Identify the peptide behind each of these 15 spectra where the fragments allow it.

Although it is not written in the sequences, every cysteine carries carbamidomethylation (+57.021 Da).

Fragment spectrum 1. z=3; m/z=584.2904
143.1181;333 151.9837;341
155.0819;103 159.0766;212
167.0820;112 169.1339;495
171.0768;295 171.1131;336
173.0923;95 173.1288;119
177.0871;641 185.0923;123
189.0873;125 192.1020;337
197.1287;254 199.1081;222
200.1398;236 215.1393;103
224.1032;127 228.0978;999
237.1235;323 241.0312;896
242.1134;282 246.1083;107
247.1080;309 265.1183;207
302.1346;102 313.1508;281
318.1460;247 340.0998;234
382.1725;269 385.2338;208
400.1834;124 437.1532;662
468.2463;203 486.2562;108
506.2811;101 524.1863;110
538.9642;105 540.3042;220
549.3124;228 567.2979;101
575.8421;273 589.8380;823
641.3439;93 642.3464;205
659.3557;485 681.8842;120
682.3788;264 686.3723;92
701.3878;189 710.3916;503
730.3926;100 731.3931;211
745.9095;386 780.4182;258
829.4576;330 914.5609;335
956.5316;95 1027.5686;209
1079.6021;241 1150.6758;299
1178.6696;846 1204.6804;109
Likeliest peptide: not identified

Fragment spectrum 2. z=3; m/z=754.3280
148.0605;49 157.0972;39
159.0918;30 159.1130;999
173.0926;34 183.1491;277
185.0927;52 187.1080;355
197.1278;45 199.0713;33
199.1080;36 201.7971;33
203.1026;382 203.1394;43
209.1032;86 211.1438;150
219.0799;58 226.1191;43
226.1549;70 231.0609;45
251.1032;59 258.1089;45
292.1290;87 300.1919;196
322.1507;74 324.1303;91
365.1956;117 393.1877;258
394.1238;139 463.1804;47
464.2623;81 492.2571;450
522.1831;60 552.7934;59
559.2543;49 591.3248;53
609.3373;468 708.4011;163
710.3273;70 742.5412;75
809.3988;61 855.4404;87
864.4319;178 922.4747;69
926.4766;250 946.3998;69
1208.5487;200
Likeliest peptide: not identified

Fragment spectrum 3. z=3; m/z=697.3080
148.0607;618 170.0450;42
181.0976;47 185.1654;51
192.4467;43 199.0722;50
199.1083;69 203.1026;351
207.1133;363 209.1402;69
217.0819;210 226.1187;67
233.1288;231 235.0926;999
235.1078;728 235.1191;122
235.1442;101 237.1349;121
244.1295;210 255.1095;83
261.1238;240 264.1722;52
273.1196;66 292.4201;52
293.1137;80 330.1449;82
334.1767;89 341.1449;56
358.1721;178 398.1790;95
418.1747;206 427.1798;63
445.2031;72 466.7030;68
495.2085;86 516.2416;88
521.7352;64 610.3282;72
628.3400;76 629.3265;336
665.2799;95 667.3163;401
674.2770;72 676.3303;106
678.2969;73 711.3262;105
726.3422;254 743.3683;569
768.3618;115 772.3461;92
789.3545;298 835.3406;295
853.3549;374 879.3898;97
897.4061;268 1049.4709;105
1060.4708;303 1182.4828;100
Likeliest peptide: unassigned

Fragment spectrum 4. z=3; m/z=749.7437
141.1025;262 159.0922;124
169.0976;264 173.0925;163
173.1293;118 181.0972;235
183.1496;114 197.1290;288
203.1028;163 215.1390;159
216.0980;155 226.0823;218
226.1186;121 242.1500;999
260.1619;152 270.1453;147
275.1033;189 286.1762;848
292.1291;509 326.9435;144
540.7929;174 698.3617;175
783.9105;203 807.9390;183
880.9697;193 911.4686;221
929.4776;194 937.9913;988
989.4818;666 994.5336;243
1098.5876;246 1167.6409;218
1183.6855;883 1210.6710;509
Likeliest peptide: unidentified

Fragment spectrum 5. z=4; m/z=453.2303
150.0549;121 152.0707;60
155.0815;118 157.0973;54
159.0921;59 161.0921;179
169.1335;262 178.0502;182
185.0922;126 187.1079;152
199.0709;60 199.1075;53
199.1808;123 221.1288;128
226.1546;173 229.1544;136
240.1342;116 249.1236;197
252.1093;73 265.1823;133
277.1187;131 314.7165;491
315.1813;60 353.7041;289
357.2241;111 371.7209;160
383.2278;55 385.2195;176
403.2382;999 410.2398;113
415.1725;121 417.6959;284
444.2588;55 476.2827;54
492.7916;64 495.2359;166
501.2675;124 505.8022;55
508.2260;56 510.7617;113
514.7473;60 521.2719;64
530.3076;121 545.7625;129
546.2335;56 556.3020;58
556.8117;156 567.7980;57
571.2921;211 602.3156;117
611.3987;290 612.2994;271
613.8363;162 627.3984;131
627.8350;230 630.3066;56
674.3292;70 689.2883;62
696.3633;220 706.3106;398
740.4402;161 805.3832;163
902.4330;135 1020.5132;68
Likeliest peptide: no reliable match

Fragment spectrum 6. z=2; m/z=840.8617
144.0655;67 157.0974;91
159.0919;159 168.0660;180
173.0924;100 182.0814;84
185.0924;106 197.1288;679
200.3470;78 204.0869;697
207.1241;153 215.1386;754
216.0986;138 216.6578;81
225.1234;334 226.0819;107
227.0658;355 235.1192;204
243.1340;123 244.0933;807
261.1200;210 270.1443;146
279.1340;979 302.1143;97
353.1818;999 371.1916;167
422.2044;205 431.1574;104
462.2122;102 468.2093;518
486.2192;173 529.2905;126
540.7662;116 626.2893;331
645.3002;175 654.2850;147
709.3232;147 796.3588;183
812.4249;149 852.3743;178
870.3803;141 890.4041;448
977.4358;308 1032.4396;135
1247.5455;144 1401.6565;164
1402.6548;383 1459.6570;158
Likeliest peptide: unassigned

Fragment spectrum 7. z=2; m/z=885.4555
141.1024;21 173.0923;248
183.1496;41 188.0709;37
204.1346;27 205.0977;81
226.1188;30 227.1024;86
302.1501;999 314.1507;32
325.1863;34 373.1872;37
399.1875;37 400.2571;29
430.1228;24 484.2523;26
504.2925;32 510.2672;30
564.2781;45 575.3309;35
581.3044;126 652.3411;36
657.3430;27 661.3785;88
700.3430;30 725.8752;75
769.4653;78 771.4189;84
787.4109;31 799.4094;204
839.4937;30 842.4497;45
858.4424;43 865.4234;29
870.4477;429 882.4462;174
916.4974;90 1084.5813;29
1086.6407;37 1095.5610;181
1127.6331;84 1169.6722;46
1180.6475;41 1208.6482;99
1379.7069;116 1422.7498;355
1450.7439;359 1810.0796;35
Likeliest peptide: none found

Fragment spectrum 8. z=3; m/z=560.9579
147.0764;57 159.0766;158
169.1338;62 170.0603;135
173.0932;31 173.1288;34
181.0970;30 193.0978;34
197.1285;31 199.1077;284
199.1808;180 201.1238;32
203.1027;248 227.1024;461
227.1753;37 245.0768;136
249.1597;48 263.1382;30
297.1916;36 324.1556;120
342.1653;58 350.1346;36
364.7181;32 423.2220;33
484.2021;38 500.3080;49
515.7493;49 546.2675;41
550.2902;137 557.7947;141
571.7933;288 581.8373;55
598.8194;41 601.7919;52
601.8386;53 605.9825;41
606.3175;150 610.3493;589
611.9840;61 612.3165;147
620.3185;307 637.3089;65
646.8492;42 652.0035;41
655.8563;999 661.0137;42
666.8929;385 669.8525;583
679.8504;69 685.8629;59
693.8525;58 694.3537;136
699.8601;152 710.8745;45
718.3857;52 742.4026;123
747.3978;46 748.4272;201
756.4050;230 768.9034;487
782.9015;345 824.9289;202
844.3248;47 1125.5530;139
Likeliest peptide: unidentified

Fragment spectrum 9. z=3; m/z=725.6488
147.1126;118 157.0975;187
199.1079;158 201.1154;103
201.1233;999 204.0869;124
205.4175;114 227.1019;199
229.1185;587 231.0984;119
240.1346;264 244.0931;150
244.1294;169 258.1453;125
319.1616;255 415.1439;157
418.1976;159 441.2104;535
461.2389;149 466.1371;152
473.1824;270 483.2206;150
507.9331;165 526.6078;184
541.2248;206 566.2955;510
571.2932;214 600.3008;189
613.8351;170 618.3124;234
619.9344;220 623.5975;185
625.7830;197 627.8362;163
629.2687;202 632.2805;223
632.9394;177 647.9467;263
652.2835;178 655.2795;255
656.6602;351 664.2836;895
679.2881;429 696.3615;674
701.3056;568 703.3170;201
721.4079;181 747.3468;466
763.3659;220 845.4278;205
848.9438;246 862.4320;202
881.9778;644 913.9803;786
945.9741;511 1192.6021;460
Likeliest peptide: no reliable match

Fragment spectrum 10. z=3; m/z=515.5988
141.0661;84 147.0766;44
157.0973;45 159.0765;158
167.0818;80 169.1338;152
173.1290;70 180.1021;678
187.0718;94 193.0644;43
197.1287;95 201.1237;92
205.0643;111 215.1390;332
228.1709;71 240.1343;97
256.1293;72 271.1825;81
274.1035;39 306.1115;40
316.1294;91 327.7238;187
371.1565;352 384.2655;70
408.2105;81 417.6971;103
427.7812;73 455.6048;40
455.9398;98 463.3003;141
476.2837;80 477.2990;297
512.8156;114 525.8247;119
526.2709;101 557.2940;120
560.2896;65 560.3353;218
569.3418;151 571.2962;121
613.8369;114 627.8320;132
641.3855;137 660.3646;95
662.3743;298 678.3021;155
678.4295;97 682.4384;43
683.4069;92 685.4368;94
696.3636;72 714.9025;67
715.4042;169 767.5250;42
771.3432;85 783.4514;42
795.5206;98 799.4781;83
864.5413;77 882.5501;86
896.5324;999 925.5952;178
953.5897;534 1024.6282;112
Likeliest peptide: no reliable match

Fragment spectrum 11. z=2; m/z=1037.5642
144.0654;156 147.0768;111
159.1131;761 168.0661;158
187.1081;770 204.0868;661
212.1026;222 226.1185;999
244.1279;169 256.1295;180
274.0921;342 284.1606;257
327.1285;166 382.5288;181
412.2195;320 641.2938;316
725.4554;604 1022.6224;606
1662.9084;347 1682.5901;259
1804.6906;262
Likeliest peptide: no confident match

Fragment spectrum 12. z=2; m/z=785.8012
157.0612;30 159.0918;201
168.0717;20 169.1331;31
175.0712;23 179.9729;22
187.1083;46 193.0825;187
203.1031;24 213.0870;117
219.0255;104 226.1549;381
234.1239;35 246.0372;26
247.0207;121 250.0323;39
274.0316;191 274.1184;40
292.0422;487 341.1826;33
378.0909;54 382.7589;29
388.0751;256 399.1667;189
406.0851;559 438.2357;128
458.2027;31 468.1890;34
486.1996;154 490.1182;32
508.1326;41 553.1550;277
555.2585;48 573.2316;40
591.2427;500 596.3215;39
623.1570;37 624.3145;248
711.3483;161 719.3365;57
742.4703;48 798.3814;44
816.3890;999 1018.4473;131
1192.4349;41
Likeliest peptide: no peptide assigned

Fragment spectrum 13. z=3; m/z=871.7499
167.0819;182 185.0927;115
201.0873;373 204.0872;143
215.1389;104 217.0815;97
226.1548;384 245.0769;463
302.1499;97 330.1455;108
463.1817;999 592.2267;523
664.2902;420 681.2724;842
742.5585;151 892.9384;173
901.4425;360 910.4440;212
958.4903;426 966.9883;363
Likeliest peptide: unknown

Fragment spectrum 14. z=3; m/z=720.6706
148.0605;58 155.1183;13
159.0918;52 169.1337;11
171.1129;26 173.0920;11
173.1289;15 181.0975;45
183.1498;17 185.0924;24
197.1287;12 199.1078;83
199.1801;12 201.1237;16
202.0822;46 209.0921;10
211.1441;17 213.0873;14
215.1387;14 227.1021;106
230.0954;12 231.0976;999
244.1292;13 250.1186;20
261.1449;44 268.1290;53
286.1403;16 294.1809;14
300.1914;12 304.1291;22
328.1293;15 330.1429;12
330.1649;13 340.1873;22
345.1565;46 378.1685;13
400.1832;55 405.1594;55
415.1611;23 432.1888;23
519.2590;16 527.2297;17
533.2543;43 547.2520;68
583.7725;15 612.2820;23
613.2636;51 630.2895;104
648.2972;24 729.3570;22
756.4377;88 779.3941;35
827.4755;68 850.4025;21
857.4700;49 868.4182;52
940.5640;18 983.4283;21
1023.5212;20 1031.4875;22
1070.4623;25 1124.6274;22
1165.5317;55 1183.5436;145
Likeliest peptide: CPFKEGTYSLPTSNFTVPD
Confidence: good
PTMs: only the fixed ones; Chemical formula: C97H142N22O32S; Matched intensity: 61%; Cleavages seen: 7 of 18; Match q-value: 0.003
Fragment matches:
148.0605;58[none] 155.1183;13[none]
159.0918;52[none] 169.1337;11[internal-VP-CO]
171.1129;26[internal-PT-CO] 173.0920;11[none]
173.1289;15[internal-SL-CO] 181.0975;45[internal-PT-H2O]
183.1498;17[internal-LP-CO] 185.0924;24[none]
197.1287;12[internal-VP] 199.1078;83[internal-PT]
199.1801;12[none] 201.1237;16[internal-SL]
202.0822;46[internal-SN] 209.0921;10[none]
211.1441;17[internal-LP] 213.0873;14[y2-H2O]
215.1387;14[none] 227.1021;106[none]
230.0954;12[a2] 231.0976;999[y2]
244.1292;13[none] 250.1186;20[none]
261.1449;44[none] 268.1290;53[internal-PTS-H2O]
286.1403;16[internal-PTS] 294.1809;14[none]
300.1914;12[none] 304.1291;22[none]
328.1293;15[none] 330.1429;12[none]
330.1649;13[y3] 340.1873;22[none]
345.1565;46[none] 378.1685;13[none]
400.1832;55[internal-PTSN] 405.1594;55[b3]
415.1611;23[none] 432.1888;23[none]
519.2590;16[none] 527.2297;17[none]
533.2543;43[b4] 547.2520;68[internal-PTSNF]
583.7725;15[none] 612.2820;23[none]
613.2636;51[none] 630.2895;104[none]
648.2972;24[internal-PTSNFT] 729.3570;22[none]
756.4377;88[none] 779.3941;35[none]
827.4755;68[none] 850.4025;21[none]
857.4700;49[none] 868.4182;52[none]
940.5640;18[none] 983.4283;21[b8]
1023.5212;20[none] 1031.4875;22[none]
1070.4623;25[b9] 1124.6274;22[none]
1165.5317;55[b10-H2O] 1183.5436;145[b10]

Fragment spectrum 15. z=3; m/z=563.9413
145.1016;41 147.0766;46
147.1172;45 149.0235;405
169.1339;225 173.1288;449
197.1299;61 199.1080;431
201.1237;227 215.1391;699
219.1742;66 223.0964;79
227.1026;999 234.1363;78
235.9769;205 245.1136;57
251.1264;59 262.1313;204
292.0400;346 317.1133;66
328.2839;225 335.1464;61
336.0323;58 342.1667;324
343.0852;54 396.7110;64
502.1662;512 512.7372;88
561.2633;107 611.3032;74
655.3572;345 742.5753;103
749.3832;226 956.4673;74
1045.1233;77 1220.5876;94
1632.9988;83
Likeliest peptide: unknown

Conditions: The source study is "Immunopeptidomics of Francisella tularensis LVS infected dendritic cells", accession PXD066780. Which protease was used? None; the peptides were measured undigested. Analysis was carried out on Q Exactive.